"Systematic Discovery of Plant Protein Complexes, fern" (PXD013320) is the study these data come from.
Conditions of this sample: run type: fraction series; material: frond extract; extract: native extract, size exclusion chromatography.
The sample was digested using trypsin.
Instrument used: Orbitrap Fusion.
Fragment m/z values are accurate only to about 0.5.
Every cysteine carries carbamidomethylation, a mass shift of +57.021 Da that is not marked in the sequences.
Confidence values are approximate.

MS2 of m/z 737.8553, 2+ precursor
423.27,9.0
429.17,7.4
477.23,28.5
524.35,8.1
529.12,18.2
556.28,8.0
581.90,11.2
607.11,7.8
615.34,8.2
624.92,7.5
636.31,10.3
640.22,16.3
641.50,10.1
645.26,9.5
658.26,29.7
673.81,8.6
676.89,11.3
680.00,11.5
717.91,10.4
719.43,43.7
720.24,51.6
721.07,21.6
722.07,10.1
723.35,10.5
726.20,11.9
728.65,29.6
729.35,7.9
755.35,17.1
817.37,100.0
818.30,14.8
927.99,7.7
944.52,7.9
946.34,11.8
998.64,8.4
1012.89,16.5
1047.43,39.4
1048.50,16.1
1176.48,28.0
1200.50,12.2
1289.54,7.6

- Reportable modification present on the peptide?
  No modifications to list.

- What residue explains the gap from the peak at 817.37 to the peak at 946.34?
  They sit 128.97 apart, and that matches glutamate (E) (residue mass 129.04).

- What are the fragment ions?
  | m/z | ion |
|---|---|
| 477.23 | y4 |
| 524.35 | y10^2 |
| 529.12 | b5 |
| 636.31 | y12-18^2 |
| 640.22 | b6-18 |
| 645.26 | y6-18 or y12^2 |
| 658.26 | b6 |
| 720.24 | y7 |
| 721.07 | y7+i |
| 728.65 | precursor-18^2 |
| 755.35 | b7 |
| 817.37 | y8 |
| 818.30 | y8+i |
| 946.34 | y9 |
| 1047.43 | y10 |
| 1048.50 | y10+i |
| 1176.48 | y11 |
| 1200.50 | b12 |
| 1289.54 | y12 |

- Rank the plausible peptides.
  NALETEPGSVSDQK (99%)